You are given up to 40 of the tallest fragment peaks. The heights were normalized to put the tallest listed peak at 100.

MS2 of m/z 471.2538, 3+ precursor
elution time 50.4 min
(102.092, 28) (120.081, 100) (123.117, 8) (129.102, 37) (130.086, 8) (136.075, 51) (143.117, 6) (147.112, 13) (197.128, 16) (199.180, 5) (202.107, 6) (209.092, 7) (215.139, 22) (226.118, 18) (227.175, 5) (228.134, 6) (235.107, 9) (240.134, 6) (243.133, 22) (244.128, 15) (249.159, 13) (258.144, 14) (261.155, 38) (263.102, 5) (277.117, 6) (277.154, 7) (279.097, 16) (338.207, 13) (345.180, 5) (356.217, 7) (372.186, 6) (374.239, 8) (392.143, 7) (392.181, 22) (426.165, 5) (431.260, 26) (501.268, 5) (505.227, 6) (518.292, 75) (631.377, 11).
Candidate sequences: {"ELLYDFLSGLNK": "high"}
Monoisotopic mass: 1410.7395 Da; Error: +0.1 ppm; Intensity explained: 84%; Cleavages seen: 8 of 11; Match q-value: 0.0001; Protein: AAA domain-containing protein (Cthe_3191, A3DKA7); Observed mass: 1410.740 Da
What each peak is: 120.081 is F immonium | 129.102 is y1-H2O+ | 130.086 is y1-NH3+ | 136.075 is Y immonium | 147.112 is y1+ | 199.180 is internal LL-CO | 215.139 is a2+ | 227.175 is internal LL | 228.134 is internal LN | 235.107 is internal DF-CO | 240.134 is internal LSG-H2O | 243.133 is b2+ | 244.128 is y2-NH3+ | 249.159 is internal LY-CO | 258.144 is internal LSG | 261.155 is y2+ | 263.102 is internal DF | 277.154 is internal LY | 279.097 is internal YD | 338.207 is b3-H2O+ | 356.217 is b3+ | 372.186 is internal SGLN | 374.239 is y3+ | 392.181 is internal LYD | 426.165 is internal YDF | 431.260 is y4+ | 501.268 is b4-H2O+ | 518.292 is y5+ | 631.377 is y6+

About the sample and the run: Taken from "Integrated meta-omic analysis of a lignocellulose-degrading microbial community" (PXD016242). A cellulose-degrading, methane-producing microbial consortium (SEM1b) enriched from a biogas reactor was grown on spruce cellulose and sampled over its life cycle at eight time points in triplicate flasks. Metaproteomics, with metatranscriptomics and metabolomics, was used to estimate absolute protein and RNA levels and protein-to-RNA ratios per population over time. Conditions of this sample: organism: SEM1b microbial consortium (Ruminiclostridium thermocellum, Coprothermobacter proteolyticus, Methanothermobacter thermautotrophicus and others); material: cells from culture; medium: spruce cellulose medium; time: 18 h. Digested with trypsin. Note that the data were acquired on Q Exactive with HCD fragmentation.